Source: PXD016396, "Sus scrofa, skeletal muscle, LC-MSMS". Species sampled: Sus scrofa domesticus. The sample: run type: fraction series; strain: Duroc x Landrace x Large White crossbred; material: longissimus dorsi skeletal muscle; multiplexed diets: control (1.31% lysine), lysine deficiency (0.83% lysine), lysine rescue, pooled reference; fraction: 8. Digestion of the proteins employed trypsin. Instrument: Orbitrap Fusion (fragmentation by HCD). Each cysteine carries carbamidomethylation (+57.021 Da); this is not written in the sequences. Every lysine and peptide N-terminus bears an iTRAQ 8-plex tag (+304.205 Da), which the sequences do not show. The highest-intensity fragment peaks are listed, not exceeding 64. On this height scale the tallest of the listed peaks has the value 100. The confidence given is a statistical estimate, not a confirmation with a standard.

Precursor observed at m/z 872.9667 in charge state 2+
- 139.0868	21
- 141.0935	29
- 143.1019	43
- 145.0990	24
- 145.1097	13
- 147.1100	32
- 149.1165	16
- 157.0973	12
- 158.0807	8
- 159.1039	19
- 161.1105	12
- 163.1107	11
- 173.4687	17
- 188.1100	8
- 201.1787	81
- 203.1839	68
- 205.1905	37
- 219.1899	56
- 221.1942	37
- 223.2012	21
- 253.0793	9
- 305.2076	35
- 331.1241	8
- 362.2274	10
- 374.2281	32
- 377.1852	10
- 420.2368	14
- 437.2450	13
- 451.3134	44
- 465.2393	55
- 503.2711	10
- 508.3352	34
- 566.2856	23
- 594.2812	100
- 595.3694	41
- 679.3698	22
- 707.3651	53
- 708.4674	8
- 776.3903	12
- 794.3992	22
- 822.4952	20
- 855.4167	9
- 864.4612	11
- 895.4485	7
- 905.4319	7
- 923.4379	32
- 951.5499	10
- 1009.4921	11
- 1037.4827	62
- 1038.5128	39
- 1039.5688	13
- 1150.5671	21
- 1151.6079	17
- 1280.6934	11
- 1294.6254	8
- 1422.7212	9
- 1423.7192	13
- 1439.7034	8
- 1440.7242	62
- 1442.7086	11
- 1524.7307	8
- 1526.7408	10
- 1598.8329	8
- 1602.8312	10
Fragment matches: 451.3134 [y1], 508.3352 [y2], 595.3694 [y3], 822.4952 [y5], 951.5499 [y6], 1280.6934 [y9], 465.2393 [b1], 594.2812 [b2], 707.3651 [b3], 794.3992 [b4], 923.4379 [b5], 1037.4827 [b6], 1150.5671 [b7], 1294.6254 [b9], 776.3903 [b4-H2O], 905.4319 [b5-H2O], 437.2450 [a1], 566.2856 [a2], 679.3698 [a3], 895.4485 [a5], 1009.4921 [a6], 864.4612 [prec-NH3++], 331.1241 [internal-SEN]
Proposed peptide: CEISENISGK (prob. 99%)
Mods: only the fixed ones; Chemical formula: C59[13C]14H125N19[15N]2O25S; Theoretical neutral mass: 1743.9287 Da; Precursor error: -5.6 ppm; Share of listed intensity explained: 41%; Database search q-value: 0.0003; Order not fixed by the main ion series: none